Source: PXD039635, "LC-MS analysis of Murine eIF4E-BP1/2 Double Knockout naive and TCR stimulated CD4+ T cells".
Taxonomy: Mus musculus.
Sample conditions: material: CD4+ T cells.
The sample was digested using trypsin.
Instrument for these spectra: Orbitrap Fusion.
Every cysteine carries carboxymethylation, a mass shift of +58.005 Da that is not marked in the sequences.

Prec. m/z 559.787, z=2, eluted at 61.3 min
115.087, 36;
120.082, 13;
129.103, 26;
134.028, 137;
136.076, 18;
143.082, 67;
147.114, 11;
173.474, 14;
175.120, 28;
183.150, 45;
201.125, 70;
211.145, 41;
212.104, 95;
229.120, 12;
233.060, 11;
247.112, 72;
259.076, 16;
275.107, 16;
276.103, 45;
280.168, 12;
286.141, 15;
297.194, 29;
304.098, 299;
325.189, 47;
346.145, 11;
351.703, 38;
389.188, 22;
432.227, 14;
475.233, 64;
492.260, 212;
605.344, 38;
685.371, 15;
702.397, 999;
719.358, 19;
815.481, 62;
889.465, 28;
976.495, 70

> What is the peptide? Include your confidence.
AACLPLPGYR, high

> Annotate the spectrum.
115.087 [a2], 136.076 [imm(Y)], 143.082 [b2], 175.120 [y1], 183.150 [internal LP-CO], 211.145 [internal LP], 233.060 [internal AC], 247.112 [internal CL-CO], 275.107 [internal CL], 276.103 [a3], 304.098 [b3], 346.145 [internal ACL], 351.703 [y6++], 475.233 [y4-NH3], 492.260 [y4], 605.344 [y5], 685.371 [y6-NH3], 702.397 [y6], 815.481 [y7], 976.495 [y8]

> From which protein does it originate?
Plastin-2 (Lcp1, Q61233), residues 40 to 49.